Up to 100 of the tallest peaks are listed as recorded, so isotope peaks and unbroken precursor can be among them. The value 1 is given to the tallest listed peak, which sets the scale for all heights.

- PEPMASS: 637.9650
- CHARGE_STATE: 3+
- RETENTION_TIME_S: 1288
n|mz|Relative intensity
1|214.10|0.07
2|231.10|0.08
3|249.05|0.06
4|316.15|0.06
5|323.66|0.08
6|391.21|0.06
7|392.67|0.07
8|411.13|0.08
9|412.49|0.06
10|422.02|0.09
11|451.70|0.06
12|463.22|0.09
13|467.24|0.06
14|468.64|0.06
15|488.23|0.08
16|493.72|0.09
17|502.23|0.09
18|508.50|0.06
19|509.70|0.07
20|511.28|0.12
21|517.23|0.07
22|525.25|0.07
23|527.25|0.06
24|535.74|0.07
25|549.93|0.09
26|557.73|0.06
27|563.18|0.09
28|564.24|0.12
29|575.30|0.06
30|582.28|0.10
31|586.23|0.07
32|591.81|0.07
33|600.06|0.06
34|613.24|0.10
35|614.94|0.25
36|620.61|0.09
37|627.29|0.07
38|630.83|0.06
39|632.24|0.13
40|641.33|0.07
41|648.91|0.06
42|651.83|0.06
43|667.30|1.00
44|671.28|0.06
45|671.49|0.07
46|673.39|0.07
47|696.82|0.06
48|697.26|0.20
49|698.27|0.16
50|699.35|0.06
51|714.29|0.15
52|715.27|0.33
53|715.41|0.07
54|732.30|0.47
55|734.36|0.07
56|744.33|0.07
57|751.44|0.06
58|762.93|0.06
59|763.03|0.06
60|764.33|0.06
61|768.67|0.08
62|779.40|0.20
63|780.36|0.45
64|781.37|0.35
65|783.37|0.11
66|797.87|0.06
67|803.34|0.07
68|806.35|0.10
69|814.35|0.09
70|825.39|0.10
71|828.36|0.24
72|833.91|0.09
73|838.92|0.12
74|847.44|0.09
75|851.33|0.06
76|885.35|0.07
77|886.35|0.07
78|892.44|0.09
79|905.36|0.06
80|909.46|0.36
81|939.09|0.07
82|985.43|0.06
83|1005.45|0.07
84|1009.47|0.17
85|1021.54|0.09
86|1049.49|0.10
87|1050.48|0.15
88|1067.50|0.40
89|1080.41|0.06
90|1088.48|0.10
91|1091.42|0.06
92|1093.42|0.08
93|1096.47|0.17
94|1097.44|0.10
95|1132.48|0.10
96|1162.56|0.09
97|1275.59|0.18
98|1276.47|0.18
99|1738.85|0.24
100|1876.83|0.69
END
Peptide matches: no peptide assigned

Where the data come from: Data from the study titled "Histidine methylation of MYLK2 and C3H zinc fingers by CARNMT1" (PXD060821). Species listed for the study: Caenorhabditis elegans and Homo sapiens. The study characterises CARNMT1 as a protein histidine methyltransferase and identifies its cellular substrates. Extracts, subcellular fractions and GFP-Trap purified RNF113A-GFP from wild-type and CARNMT1 knockout HEK293-derived Flp-In T-REx cells were analysed by protein mass spectrometry to find histidine methylation present in wild type but missing in knockout cells. Acetone-precipitated or gel-excised proteins, reduced/alkylated, trypsin or Lys-C digested, ZipTip C18 cleanup; nanoElute C18 Aurora column, 30 min gradient, timsTOF Pro DDA top 10. Sample details: strain: Flp-In T-REx 293 (HEK293-derived). Protease: trypsin. Which instrument? timsTOF Pro.